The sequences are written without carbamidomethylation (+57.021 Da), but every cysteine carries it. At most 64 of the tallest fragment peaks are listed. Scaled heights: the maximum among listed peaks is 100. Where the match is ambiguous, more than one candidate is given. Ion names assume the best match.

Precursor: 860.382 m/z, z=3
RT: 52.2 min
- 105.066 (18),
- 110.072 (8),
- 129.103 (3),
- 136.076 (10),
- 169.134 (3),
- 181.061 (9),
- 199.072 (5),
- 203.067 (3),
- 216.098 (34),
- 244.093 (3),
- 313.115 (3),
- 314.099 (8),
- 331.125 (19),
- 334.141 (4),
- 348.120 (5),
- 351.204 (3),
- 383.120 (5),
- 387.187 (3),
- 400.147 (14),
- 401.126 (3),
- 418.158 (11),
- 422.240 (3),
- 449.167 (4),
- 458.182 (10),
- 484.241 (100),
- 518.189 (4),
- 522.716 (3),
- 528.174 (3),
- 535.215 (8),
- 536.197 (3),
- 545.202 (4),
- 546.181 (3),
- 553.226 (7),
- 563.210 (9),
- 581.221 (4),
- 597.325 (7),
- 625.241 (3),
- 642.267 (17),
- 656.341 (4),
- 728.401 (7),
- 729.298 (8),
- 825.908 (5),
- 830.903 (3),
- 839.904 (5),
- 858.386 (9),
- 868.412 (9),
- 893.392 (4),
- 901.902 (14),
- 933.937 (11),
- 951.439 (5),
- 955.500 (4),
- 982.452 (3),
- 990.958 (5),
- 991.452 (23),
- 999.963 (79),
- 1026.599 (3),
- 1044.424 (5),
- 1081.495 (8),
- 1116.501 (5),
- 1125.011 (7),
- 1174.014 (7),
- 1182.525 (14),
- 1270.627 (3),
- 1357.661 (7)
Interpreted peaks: Imm-H (110.072), Imm-Y (136.076), b2-NH3 (199.072), internal DS (203.067), b2 (216.098), internal QD (244.093), b3-H2O (313.115), b3-NH3 (314.099), b3 (331.125), b4-H2O (400.147), b4-NH3 (401.126), b4 (418.158), y4 (458.182), y10++ (522.716), a5 (553.226), b5-H2O (563.210), b5 (581.221), y6-NH3 (625.241), y6 (642.267), y7 (729.298), y16++ (858.386), y17-NH3++ (893.392), y17++ (901.902), y18++ (951.439), y19-H2O++ (990.958), y19-NH3++ (991.452), y19++ (999.963), y10 (1044.424), y20++ (1081.495), y21-NH3++ (1116.501), y21++ (1125.011), y22-NH3++ (1174.014), y22++ (1182.525)
Sequence: SQDSYPVSPRPFSSPSMSPSHGMN
Certainty: 0.90
Lower-ranked matches: n/a
Molecular formula: C109H163N31O38S2 | Protein's organism: Homo sapiens | Measured neutral mass: 2578.124 Da | Residues whose order the peaks leave open: S1-Q2, P9-S14, P15-M17, P19-S20, H21-N24

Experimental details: The material is from Homo sapiens. Experimental condition: material: bladder tissue; method: LC-MS/MS, Q Exactive HF. The fragmentation method was HCD.